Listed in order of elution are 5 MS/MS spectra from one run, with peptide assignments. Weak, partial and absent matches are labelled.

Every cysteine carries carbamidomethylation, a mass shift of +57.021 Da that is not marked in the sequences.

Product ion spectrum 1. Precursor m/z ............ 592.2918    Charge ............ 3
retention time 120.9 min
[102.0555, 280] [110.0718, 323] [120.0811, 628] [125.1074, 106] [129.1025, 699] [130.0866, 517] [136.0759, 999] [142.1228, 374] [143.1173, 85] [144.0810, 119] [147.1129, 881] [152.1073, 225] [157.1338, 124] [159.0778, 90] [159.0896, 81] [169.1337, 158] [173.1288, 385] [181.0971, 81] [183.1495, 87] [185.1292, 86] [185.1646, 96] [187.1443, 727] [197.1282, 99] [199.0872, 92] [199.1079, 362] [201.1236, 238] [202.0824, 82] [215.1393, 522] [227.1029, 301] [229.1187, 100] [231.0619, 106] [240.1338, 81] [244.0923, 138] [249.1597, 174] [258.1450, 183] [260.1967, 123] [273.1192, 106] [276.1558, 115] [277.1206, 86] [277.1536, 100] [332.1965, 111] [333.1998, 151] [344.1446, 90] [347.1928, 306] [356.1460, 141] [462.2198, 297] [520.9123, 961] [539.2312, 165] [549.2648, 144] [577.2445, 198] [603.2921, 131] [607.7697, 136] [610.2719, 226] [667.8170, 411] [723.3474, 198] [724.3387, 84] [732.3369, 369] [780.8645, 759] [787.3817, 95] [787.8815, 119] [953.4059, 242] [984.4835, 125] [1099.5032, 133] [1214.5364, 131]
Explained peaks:
mz,ion
147.11,y1 +K
276.16,y2 +E
347.19,y3 +A
462.22,y4 +D
577.24,y5 +N[Deamidated]
603.29,y10^2
667.82,y11^2 +E
732.34,y12^2 +E
780.86,y13^2 +P
520.91,y13^3
215.14,b2 +LT
129.10,y1-H2O
130.09,y1-NH3
258.15,y2-H2O
197.13,b2-H2O
187.14,a2
356.15,internal PEE
102.06,immonium E
Ranked matches:
1. LTPEEIERMVN[Deamidated]DAEK 0.99
Intensity explained: 48%
From protein: Endoplasmic reticulum chaperone BiP (HSPA5, P11021)

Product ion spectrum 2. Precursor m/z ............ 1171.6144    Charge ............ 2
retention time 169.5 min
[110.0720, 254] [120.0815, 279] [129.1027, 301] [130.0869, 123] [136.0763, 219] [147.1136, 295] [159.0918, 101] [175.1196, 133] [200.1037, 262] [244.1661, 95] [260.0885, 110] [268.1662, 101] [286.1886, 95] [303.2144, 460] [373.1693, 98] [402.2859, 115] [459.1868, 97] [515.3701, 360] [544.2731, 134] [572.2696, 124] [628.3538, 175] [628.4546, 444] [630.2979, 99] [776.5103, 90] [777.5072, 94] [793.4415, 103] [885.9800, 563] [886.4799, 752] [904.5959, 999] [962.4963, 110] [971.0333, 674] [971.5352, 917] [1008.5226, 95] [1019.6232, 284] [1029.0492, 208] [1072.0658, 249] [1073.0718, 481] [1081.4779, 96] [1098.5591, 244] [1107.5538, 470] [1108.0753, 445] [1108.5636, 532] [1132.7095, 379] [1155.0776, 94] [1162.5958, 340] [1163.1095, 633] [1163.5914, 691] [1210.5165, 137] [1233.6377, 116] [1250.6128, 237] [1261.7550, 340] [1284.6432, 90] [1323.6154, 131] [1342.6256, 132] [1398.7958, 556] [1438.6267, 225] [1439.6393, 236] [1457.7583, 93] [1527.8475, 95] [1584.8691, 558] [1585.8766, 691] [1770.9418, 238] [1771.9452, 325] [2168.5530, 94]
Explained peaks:
mz,ion
147.11,y1 +K
303.21,y2 +R
402.29,y3 +V
515.37,y4 +L
628.45,y5 +L
904.60,y7 +YI
1019.62,y8 +D
1132.71,y9 +I
1261.76,y10 +E
1398.80,y11 +H
1527.85,y12 +E
1584.87,y13 +G
1770.94,y14 +W
885.98,y14^2
971.03,y16^2 +GI
1072.07,y18^2 +SD
200.10,b2 +AQ
459.19,b5 +SDG
572.27,b6 +I
1081.48,b10
1210.52,b11 +E
1323.62,b12 +I
1438.63,b13 +D
1098.56,b19^2
129.10,y1-H2O
130.09,y1-NH3
286.19,y2-NH3
544.27,a6
1162.60,prec-H2O^2
1163.11,prec-NH3^2
260.09,internal SDG
110.07,immonium H
136.08,immonium Y
159.09,immonium W
886.48,y14^2 iso1
971.54,y16^2 iso1
1439.64,b13 iso1
1585.88,y13 iso1
1771.95,y14 iso1
Ranked matches:
1. AQSDGIWGEHEIDYILLVRK 0.99
Intensity explained: 72%
From protein: Isopentenyl-diphosphate Delta-isomerase 1 (IDI1, Q13907)

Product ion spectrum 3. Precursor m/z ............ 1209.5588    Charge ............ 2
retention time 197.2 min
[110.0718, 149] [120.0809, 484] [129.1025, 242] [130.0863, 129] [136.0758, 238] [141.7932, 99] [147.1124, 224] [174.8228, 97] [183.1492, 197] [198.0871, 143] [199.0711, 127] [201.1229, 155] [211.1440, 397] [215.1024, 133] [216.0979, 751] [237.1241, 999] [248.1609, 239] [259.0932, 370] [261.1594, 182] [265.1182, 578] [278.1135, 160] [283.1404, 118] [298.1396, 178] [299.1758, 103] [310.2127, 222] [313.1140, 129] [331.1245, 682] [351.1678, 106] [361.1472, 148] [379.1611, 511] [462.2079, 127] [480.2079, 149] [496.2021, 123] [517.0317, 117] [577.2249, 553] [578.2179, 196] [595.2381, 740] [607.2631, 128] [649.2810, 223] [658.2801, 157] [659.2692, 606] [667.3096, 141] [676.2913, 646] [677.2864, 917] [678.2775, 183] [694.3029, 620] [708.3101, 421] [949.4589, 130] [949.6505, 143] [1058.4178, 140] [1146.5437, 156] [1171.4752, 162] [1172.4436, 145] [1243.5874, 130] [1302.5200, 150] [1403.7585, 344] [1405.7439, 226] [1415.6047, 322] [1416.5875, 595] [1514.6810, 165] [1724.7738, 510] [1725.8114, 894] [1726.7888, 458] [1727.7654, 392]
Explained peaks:
mz,ion
147.11,y1 +K
248.16,y2 +T
607.26,y5 +DED
708.31,y6 +T
1171.48,y10
1302.52,y11 +M
1415.60,y12 +L
1514.68,y13 +V
265.12,b2 +TY
379.16,b3 +N
480.21,b4 +T
595.24,b5 +D
694.30,b6 +V
129.10,y1-H2O
130.09,y1-NH3
361.15,b3-H2O
577.22,b5-H2O
578.22,b5-NH3
676.29,b6-H2O
677.29,b6-NH3
237.12,a2
351.17,a3
183.15,internal PL-CO
198.09,internal NT-H2O
211.14,internal PL
215.10,internal DV
216.10,internal NT
278.11,internal YN
310.21,internal VPL
313.11,internal NTD-H2O
331.12,internal NTD
120.08,immonium F
136.08,immonium Y
Ranked matches:
1. TYNTDVPLVLMNSFN[Deamidated]TDEDTK 0.70
2. TYNTDVPLVLMN[Deamidated]SFNTDEDTK 0.30
The peaks do not settle the modification site.
From protein: UTP--glucose-1-phosphate uridylyltransferase (UGP2, Q16851)

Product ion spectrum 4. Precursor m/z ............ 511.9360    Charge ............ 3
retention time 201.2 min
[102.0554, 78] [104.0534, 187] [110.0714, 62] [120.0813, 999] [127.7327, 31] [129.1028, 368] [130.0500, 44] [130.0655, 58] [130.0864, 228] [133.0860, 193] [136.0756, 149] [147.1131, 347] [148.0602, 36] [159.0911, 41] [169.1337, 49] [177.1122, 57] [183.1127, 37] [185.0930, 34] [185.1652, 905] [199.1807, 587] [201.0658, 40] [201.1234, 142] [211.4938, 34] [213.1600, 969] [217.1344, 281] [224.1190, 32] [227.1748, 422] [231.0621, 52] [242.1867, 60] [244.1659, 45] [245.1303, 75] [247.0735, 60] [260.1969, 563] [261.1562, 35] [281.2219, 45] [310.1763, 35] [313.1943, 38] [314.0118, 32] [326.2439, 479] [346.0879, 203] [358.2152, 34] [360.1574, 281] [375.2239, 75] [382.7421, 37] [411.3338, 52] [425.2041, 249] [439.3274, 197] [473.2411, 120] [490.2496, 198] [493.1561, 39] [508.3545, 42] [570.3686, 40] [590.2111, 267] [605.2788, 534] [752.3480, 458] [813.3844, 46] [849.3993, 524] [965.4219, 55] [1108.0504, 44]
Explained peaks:
mz,ion
147.11,y1 +K
260.20,y2 +L
375.22,y3 +D
490.25,y4 +D
605.28,y5 +D
752.35,y6 +F
849.40,y7 +P
425.20,y7^2
213.16,b2 +VI
326.24,b3 +I
439.33,b4 +L
570.37,b5 +M
129.10,y1-H2O
130.09,y1-NH3
242.19,y2-H2O
185.17,a2
411.33,a4
199.18,internal II-CO
227.17,internal II
231.06,internal DD
245.13,internal LM
247.07,internal MD
346.09,internal DDD
358.22,internal ILM
360.16,internal LMD
473.24,internal ILMD
493.16,internal FDDD
590.21,internal PFDDD
104.05,immonium M
120.08,immonium F
Ranked matches:
1. VIILMDPFDDDLK 0.99
Intensity explained: 84%
From protein: Long-chain-fatty-acid--CoA ligase 5 (ACSL5, Q9ULC5)

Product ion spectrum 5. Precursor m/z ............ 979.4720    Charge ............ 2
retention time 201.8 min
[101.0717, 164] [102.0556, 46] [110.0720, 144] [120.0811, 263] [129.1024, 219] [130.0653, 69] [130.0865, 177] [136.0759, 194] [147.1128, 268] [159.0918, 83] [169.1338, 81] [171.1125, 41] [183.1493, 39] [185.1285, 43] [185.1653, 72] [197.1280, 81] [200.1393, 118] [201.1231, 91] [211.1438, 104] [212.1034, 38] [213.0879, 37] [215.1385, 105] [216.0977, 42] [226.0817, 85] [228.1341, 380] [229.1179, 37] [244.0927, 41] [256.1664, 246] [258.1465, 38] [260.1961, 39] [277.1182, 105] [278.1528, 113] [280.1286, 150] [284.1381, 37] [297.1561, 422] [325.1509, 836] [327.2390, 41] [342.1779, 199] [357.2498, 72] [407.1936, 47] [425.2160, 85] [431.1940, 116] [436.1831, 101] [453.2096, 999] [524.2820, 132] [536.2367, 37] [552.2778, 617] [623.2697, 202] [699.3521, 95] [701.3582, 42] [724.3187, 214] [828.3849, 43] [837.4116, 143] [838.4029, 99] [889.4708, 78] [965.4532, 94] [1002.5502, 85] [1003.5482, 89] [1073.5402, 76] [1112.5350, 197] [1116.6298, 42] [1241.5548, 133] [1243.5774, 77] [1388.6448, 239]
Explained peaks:
mz,ion
147.11,y1 +K
278.15,y2 +M
407.19,y3 +E
536.24,y4 +E
623.27,y5 +S
724.32,y6 +T
837.41,y7 +L
965.45,y8 +Q
1112.54,y9 +F
1241.55,y10 +E
1388.64,y11 +F
244.09,b2 +Q[Deamidated]N
129.10,y1-H2O
130.09,y1-NH3
226.08,b2-H2O
325.15,b3-H2O
453.21,b4-H2O
552.28,b5-H2O
699.35,b6-H2O
828.38,b7-H2O
102.06,a1
216.10,a2
197.13,internal LT-H2O
200.14,internal VQ-CO
215.14,internal LT
228.13,internal VQ
277.12,internal FE
342.18,internal NVQ
101.07,immonium Q
120.08,immonium F
Ranked matches:
1. Q[Deamidated]NVQVFEFQLTSEEMK 0.50
2. QNVQVFEFQLTSEEMK as its M+1 isotope 0.30

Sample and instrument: The sample originates from Homo sapiens. Sample conditions: method: Q Exactive, LC-MS/MS. Digested with trypsin. Fragmentation by HCD.